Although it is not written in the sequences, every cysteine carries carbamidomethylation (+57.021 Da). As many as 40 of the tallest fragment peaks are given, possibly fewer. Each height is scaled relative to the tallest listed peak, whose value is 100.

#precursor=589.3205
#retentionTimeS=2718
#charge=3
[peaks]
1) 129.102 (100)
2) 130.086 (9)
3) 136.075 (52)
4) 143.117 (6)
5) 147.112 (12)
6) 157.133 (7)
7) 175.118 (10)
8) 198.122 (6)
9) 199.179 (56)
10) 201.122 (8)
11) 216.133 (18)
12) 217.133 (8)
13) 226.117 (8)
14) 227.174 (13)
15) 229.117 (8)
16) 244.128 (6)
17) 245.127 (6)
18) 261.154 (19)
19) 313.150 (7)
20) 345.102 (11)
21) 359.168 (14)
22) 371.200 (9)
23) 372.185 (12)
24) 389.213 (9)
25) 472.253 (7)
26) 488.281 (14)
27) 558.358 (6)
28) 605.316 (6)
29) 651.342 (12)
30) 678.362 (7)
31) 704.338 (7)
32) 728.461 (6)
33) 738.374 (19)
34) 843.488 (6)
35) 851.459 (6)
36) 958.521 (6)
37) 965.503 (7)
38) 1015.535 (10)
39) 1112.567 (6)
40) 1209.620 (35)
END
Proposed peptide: ILDSKPFNLSYVQNK 99%
Elemental formula: C81H128N20O24 | Theoretical neutral mass: 1764.9410 Da | Error: -0.8 ppm | Explained intensity: 83% | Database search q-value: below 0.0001 | Protein's organism: Phaeodactylum tricornutum | Observed mass: 1764.940 Da
Fragment ions: 129.102 -> y1-H2O; 130.086 -> y1-NH3; 136.075 -> Y immonium; 147.112 -> y1; 198.122 -> SK-H2O internal; 199.179 -> a2; 201.122 -> LS internal; 216.133 -> SK internal; 217.133 -> PF-CO internal; 227.174 -> b2; 229.117 -> LD internal; 244.128 -> y2-NH3; 245.127 -> PF internal; 261.154 -> y2; 359.168 -> PFN internal; 371.200 -> y3-H2O; 372.185 -> y3-NH3; 389.213 -> y3; 472.253 -> PFNL internal; 488.281 -> y4; 605.316 -> y10^2; 651.342 -> y5; 738.374 -> y6; 851.459 -> y7; 965.503 -> y8; 1112.567 -> y9; 1209.620 -> y10
Probably mixed in: YGDDGILQAVK, 2+, precursor 589.81. Ions: 558.358 -> y5; 728.461 -> y7; 843.488 -> y8; 958.521 -> y9; 1015.535 -> y10

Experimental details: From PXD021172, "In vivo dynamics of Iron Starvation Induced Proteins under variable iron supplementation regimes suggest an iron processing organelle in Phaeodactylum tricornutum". Species of origin: Phaeodactylum tricornutum. The sample: material: cells. Enzymatic digestion was performed using trypsin. Spectrometer: Q Exactive Plus.